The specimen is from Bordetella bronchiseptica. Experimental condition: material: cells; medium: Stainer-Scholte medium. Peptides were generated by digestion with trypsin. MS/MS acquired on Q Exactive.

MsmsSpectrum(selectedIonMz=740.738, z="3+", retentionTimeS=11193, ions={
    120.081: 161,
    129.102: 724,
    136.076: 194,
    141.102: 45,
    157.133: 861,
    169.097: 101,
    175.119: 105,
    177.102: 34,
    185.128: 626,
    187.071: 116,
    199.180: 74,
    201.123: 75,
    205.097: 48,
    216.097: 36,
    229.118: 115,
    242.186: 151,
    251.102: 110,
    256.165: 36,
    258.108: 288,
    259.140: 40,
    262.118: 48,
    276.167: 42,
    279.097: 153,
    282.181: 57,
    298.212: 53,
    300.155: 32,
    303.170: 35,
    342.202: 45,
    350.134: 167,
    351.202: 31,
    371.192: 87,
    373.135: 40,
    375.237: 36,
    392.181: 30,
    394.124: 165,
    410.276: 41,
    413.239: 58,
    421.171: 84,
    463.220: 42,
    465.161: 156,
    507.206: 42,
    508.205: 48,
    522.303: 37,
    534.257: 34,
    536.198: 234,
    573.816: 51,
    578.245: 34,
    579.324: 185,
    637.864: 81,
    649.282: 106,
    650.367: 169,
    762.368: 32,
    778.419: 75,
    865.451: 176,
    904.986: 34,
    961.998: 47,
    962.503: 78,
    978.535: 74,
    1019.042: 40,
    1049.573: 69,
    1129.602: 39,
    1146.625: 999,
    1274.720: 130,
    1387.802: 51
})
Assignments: {"y1 +R": 175.12, "y2 +T": 276.17, "y3 +V": 375.24, "y4 +F": 522.30, "y5 +G": 579.32, "y6 +A": 650.37, "y7 +Q": 778.42, "y8 +S": 865.45, "y9 +L": 978.54, "y10 +A": 1049.57, "y11 +P": 1146.63, "y11^2": 573.82, "y12 +K": 1274.72, "y12^2": 637.86, "y13 +L": 1387.80, "y18^2": 962.00, "b2 +AL": 185.13, "b3 +I": 298.21, "b4 +D": 413.24, "b7 +YDA": 762.37, "y2-NH3": 259.14, "y11-NH3": 1129.60, "a2": 157.13, "int. PA-CO": 141.10, "int. PA": 169.10, "int. GF-CO": 177.10, "int. DA": 187.07, "int. LS": 201.12, "int. GF": 205.10, "int. SQ": 216.10, "int. ID": 229.12, "int. LK": 242.19, "int. DY-CO": 251.10, "int. AAL": 256.17, "int. DAA": 258.11, "int. DY": 279.10, "int. PAL": 282.18, "int. LID": 342.20, "int. YDA": 350.13, "int. DAAL": 371.19, "int. IDY": 392.18, "int. DYD": 394.12, "int. ALKP": 410.28, "int. YDAA": 421.17, "int. DYDA": 465.16, "int. IDYD": 507.21, "immonium F": 120.08, "immonium Y": 136.08, "y18^2 isotope": 962.50}
Candidate sequences:
1. ALIDYDAALKPALSQAGFVTR, very high, 99%
Modifications: none; Elemental formula: C101H162N26O30; Monoisotopic mass: 2219.1950 Da; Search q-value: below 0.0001; Source protein: Small ribosomal subunit protein uS9 (rpsI, Q7WFC4); Observed mass: 2219.192 Da